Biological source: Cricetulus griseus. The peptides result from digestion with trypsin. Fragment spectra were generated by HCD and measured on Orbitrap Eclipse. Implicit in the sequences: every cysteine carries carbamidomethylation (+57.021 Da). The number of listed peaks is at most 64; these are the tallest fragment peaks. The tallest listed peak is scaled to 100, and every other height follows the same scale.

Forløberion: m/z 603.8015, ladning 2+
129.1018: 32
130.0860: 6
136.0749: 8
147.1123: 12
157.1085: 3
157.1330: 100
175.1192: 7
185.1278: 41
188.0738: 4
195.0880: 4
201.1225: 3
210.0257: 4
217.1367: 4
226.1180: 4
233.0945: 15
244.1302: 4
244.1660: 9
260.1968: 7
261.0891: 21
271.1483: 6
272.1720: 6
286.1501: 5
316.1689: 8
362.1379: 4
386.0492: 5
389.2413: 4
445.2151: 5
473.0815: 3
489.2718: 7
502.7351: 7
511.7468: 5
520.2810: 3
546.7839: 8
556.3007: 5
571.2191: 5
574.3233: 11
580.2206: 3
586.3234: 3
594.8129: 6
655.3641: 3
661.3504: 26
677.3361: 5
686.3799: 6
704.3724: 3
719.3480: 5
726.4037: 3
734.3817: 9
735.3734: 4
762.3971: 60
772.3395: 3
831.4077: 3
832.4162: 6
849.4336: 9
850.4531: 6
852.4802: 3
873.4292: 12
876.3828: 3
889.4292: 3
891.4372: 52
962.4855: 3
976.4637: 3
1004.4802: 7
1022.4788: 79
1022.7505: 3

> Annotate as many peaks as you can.
147.11 y1 +K, 260.20 y2 +L, 389.24 y3 +E, 574.32 y5 +GQ, 661.35 y6 +S, 762.40 y7 +T, 891.44 y8 +E, 1022.48 y9 +M, 511.75 y9++, 185.13 b2 +AI, 316.17 b3 +M, 445.22 b4 +E, 129.10 y1-H2O, 130.09 y1-NH3, 556.30 y5-H2O, 873.43 y8-H2O, 1004.48 y9-H2O, 502.74 y9-H2O++, 157.13 a2, 233.09 ME-CO internal, 261.09 ME internal, 362.14 MET internal

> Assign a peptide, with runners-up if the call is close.
AIMETSGQELK
Confidence: secure, 99%